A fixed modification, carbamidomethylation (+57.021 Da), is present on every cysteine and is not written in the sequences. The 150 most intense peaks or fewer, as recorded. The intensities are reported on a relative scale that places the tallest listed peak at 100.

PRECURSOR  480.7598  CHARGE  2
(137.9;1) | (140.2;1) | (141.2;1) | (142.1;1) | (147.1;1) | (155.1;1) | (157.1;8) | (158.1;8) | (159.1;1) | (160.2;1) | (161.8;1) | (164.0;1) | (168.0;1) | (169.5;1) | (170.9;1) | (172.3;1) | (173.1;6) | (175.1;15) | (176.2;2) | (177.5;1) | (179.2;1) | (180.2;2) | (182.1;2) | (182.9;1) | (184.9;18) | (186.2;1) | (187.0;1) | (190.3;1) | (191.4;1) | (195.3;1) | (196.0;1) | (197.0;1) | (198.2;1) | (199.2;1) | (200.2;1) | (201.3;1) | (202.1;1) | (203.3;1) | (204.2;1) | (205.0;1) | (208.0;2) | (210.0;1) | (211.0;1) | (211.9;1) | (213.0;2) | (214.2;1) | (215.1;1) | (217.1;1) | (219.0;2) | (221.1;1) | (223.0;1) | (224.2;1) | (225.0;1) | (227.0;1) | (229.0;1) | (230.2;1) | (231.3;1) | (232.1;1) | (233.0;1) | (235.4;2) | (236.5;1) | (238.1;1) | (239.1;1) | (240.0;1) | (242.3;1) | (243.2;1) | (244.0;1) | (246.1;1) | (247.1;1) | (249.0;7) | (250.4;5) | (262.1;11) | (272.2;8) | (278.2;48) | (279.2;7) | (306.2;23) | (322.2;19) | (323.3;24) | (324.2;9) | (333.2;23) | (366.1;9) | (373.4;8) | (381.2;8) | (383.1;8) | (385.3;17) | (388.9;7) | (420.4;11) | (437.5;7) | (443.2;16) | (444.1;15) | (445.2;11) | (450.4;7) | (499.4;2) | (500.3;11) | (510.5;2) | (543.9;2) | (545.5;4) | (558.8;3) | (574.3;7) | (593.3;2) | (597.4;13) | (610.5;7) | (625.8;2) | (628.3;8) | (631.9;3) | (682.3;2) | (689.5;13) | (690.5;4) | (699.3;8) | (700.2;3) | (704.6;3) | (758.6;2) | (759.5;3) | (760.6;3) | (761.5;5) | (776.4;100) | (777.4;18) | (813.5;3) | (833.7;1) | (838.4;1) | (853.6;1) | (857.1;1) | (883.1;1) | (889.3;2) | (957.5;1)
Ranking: {"AISDIQASR": "confident"}
Chemical formula: C39H69N13O15
Theoretical neutral mass: 959.5036 Da
Matched intensity: 39%
Protein match: Uncharacterized oxidoreductase YrbE (yrbE, O05389)
Neutral mass: 959.505 Da
Residues the ladder does not order: A1-I2
Ions assigned:
a2 or y1-H2O	157.1
y1	175.1
y2	262.1
b3	272.2
y3	333.2
y4-H2O	443.2
b5	500.3
y5	574.3
b6	628.3
y6	689.5
y6 M+1	690.5
b7	699.3
b7 M+1	700.2
y7	776.4
y7 M+1	777.4

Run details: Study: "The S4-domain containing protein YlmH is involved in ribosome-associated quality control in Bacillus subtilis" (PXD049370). The biological source of the sample is Bacillus subtilis subsp. subtilis str. 168. Conditions of this sample: strain: 168; material: cells; medium: LB; extract: anti-FLAG affinity pull-down, in-gel tryptic digest. The protease here was trypsin. Instrument of acquisition: Q Exactive Plus. Fragment tolerance: 0.5 m/z.